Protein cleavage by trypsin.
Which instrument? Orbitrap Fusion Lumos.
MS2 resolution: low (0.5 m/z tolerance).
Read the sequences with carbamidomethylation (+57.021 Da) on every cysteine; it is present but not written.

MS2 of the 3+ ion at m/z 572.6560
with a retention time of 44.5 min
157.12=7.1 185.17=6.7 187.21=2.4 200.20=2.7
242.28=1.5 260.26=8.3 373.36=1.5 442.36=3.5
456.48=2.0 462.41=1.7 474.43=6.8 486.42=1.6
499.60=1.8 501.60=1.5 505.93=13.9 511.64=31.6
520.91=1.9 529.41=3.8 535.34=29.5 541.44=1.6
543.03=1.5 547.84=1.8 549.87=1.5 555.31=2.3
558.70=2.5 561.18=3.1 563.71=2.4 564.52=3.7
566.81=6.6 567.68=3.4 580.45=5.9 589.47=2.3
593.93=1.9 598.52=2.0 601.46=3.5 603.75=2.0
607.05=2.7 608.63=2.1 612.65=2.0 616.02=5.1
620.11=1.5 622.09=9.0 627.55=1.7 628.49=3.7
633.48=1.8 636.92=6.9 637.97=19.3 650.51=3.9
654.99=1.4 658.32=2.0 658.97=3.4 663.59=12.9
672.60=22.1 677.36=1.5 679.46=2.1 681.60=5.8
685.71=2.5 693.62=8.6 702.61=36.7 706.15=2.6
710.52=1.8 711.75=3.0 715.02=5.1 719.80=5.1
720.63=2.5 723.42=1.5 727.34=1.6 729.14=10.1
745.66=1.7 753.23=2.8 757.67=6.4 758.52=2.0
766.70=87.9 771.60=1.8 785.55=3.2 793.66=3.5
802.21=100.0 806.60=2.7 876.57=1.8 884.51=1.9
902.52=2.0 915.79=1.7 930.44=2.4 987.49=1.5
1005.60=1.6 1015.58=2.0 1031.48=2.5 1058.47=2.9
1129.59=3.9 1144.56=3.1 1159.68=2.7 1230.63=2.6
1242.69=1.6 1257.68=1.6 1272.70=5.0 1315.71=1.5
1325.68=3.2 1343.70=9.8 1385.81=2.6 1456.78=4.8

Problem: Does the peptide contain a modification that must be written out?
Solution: Negative.

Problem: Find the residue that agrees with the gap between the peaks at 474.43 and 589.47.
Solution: gap=115.04; residue=aspartate (D); residue mass=115.03

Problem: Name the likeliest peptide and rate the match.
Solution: IAKELREASEDTILK [very strong]

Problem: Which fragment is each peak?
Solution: 260.26 = y2; 187.21 = y3^2; 474.43 = y4; 589.47 = y5; 637.97 = y11^2; 702.61 = y12^2; 766.70 = y13^2; 511.64 = y13^3; 802.21 = y14^2; 535.34 = y14^3; 185.17 = b2; 442.36 = b4; 564.52 = b10^2; 622.09 = b11^2; 1343.70 = b12; 672.60 = b12^2; 1456.78 = b13; 729.14 = b13^2; 785.55 = b14^2; 1385.81 = y12-H2O; 1325.68 = b12-H2O; 663.59 = b12-H2O^2; 693.62 = y12-H2O^2 or b6-H2O

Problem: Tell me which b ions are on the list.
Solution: b2, b4, b10, b11, b12, b13 and b14.